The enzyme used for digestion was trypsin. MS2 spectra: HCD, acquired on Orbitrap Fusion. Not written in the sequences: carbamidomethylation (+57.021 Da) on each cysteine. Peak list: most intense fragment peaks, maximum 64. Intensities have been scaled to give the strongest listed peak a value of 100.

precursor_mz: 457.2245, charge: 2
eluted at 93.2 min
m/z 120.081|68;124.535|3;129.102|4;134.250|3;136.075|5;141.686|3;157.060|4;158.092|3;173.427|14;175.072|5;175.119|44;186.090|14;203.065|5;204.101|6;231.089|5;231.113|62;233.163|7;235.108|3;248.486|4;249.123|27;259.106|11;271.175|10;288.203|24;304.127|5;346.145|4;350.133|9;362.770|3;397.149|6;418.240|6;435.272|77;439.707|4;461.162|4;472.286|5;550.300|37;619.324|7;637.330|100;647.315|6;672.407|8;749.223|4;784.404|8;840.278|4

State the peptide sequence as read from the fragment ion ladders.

Precursor record: m/z 457.2245 | charge 2+ | neutral mass 912.434 Da.

y ladder, starting at 19.018 for water plus a proton, read from the C-terminus:
y1 175.119: +156.101 = R
y2 288.203: +113.084 = L/I
y3 435.272: +147.069 = F
y4 550.300: +115.028 = D
y5 637.330: +87.030 = S
y6 784.404: +147.074 = F
Last y -> MH+ (whole peptide): 129.04 = E

The peptide comes out as EFSDFIR, calculated mass 912.434 Da. The ladders do not distinguish L from I.

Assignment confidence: 99%
Peak assignments: 637.330 y5 | 435.272 y3 | 120.081 imm. F | 175.119 y1 | 550.300 y4 | 249.123 a2 | 288.203 y2 | 259.106 b2-H2O | 271.175 y2-NH3 | 350.133 internal FSD | 784.404 y6 | 619.324 y5-H2O | 418.240 y3-NH3 | 175.072 internal SD-CO | 203.065 internal SD | 461.162 b4-H2O | 158.092 y1-NH3 | 235.108 internal FS